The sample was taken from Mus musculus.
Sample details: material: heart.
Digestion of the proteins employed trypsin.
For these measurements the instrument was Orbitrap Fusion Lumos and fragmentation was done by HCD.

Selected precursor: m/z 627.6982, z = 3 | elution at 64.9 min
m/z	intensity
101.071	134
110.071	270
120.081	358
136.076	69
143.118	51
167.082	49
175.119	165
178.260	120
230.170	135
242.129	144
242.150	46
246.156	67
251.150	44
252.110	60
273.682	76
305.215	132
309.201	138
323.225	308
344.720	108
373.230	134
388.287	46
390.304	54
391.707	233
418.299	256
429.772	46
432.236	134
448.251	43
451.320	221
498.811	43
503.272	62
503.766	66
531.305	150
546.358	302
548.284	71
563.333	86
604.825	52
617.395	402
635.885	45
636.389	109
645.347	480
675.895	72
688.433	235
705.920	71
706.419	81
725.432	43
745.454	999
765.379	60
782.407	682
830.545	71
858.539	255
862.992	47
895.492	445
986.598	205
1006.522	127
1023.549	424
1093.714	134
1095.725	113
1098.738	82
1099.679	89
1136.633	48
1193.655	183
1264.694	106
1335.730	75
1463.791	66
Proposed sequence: (tmtpro)-LQAAGIQLHNVWAR
Certainty: 0.99
Mass error: +1.2 ppm | Matched intensity: 71% | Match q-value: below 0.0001 | Precursor neutral mass: 1880.073 Da | Order not fixed by the main ion series: none
What each peak is:
101.071: immonium Q
110.071: immonium H
175.119: y1
242.150: internal IQ
246.156: y2
251.150: internal LH
252.110: internal HN
305.215: cleaved tag
390.304: a1
391.707: y6²⁺
418.299: b1
432.236: y3
448.251: y7²⁺
503.766: y8-NH3²⁺
531.305: y4
546.358: b2
617.395: b3
645.347: y5
675.895: b10²⁺
688.433: b4
725.432: b11²⁺
745.454: b5
765.379: y6-NH3
782.407: y6
830.545: a6
858.539: b6
895.492: y7
986.598: b7
1006.522: y8-NH3
1023.549: y8
1099.679: b8
1136.633: y9
1193.655: y10
1264.694: y11
1335.730: y12
1463.791: y13